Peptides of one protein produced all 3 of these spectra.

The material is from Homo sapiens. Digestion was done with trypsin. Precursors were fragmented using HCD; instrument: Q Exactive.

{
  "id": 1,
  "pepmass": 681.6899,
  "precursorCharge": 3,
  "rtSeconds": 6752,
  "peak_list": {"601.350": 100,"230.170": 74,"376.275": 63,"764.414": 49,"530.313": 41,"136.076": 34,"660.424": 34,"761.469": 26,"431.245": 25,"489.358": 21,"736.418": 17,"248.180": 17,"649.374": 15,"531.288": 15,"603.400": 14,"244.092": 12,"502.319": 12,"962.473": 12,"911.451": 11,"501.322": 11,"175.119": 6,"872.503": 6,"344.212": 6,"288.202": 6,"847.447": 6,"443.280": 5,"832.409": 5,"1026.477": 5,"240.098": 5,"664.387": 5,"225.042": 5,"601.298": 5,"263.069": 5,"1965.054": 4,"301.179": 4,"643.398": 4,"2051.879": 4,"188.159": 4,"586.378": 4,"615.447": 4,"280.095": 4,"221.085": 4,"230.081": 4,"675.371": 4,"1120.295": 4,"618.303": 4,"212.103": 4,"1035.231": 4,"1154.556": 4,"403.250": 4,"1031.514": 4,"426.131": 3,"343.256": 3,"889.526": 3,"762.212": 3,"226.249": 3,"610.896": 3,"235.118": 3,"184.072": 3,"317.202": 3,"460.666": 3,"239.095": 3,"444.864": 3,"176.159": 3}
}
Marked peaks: 136.076 = imm(Y), 230.170 = cleaved tag, 244.092 = internal DQ, 263.069 = internal M[+15.9949]D, 344.212 = b1, 376.275 = y1, 403.250 = a2, 426.131 = internal YM[+15.9949]D, 431.245 = b2, 489.358 = y2, 502.319 = a3, 530.313 = b3, 586.378 = y3-NH3, 601.350 = b4, 603.400 = y3, 643.398 = y4-NH3, 660.424 = y4, 736.418 = a5, 761.469 = y5, 764.414 = b5, 847.447 = b6-CH4SO, 872.503 = y6-NH3, 889.526 = y6, 911.451 = b6, 962.473 = b7-CH4SO, 1026.477 = b7
Best match: [+229.1629]-NSVAYM[+15.9949]DQQTGNLK[+229.1629] (prob. 99%)

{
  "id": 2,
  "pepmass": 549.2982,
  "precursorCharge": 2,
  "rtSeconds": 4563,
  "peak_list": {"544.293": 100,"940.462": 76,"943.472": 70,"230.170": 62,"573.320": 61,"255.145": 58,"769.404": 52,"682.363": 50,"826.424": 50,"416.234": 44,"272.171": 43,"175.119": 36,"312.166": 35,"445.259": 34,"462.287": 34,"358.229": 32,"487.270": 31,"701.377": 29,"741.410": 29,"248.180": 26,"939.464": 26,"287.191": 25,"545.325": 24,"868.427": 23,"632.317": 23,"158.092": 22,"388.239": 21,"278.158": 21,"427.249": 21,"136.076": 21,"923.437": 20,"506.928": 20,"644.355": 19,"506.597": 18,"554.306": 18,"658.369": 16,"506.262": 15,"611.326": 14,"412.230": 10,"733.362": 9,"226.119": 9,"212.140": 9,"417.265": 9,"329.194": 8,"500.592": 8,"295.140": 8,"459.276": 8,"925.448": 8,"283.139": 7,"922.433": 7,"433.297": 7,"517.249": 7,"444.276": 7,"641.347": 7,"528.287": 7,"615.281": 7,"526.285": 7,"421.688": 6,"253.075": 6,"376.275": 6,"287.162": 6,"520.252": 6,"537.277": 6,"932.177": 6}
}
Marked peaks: 158.092 = y1-NH3, 175.119 = y1, 226.119 = internal PQ, 230.170 = cleaved tag, 255.145 = y2-NH3, 272.171 = y2, 283.139 = internal GPQ, 287.191 = b1, 312.166 = y3-NH3, 329.194 = y3, 388.239 = a2, 416.234 = b2, 459.276 = a3, 487.270 = b3, 526.285 = b4-H2O, 537.277 = y5-NH3, 544.293 = b4, 554.306 = y5, 611.326 = y6, 641.347 = b5, 682.363 = y7, 741.410 = a6, 769.404 = b6, 826.424 = b7
Best match: [+229.1629]-GEAGPQGPR (prob. 99%)

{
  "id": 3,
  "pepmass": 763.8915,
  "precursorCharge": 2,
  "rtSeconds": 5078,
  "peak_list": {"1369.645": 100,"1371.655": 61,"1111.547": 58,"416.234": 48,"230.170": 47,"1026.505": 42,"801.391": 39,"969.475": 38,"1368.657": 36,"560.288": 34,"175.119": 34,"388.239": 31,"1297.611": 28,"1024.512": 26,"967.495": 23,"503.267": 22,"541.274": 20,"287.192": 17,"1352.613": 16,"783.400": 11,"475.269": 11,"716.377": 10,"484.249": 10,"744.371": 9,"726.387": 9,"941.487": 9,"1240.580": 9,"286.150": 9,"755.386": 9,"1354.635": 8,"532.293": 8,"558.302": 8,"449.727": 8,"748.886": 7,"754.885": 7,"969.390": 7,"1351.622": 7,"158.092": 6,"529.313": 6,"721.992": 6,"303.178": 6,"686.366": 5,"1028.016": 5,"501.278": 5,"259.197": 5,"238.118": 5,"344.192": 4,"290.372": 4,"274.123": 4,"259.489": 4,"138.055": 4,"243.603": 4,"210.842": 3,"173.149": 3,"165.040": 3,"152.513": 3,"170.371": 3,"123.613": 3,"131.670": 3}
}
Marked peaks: 158.092 = y1-NH3, 175.119 = y1, 230.170 = cleaved tag, 259.197 = a1, 286.150 = y3-NH3, 287.192 = b1, 303.178 = y3, 388.239 = a2, 416.234 = b2, 475.269 = a3, 484.249 = y11++, 501.278 = y5, 503.267 = b3, 532.293 = a4, 541.274 = y6-NH3, 558.302 = y6, 560.288 = b4, 716.377 = a6, 726.387 = y8, 744.371 = b6, 754.885 = precursor-H2O++, 755.386 = precursor-NH3++, 801.391 = b7, 941.487 = a9, 967.495 = y11, 969.475 = b9, 1024.512 = y12, 1026.505 = b10, 1111.547 = y13, 1240.580 = y14
Best match: [+229.1629]-GESGPSGPAGPTGAR (prob. 99%)

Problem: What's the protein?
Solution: Collagen alpha-1(I) chain (COL1A1, P02452).

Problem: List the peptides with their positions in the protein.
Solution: GEAGPQGPR (353-361), GESGPSGPAGPTGAR (782-796), NSVAYMDQQTGNLK (1372-1385).

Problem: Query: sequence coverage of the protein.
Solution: Out of 1464 residues, 38; that is 3%.